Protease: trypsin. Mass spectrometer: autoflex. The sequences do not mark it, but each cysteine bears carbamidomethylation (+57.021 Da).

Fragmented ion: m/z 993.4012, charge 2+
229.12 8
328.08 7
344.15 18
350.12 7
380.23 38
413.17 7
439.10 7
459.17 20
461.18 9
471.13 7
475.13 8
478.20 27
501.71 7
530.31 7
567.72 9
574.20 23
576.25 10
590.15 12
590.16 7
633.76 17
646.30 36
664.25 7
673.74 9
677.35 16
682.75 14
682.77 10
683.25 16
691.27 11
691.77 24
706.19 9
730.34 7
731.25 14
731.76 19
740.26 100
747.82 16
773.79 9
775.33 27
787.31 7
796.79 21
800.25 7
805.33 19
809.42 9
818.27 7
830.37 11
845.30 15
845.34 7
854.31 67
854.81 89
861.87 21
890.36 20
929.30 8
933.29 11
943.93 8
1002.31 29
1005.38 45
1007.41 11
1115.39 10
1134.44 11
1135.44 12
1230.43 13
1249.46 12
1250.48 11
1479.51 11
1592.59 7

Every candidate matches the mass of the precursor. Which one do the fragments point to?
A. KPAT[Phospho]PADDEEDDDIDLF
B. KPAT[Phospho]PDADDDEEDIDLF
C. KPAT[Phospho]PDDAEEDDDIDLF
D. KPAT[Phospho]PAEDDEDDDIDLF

It is D, KPAT[Phospho]PAEDDEDDDIDLF.

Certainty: firm
Fragment annotation: 229.12 int(DI); 380.23 b4-H3PO4; 459.17 int(DDDI); 461.18 b4-NH3; 475.13 int(DDED); 478.20 b4; 567.72 b10++; 576.25 b11-H3PO4++; 633.76 b12-H3PO4++; 646.30 b6; 673.74 b12-H2O++; 677.35 b7-H3PO4; 682.75 b12++; 683.25 b12++ M+1; 691.27 b13-H3PO4++; 731.25 b13-H2O++; 731.76 b13-NH3++; 740.26 b13++; 747.82 b14-H3PO4++; 775.33 b7; 796.79 b14++; 805.33 b15-H3PO4++; 845.30 b15-H2O++; 854.31 b15++; 854.81 b15++ M+1; 861.87 b16-H3PO4++; 890.36 b8; 1005.38 b9; 1134.44 b10; 1135.44 b10 M+1; 1249.46 b11; 1479.51 b13; 1592.59 b14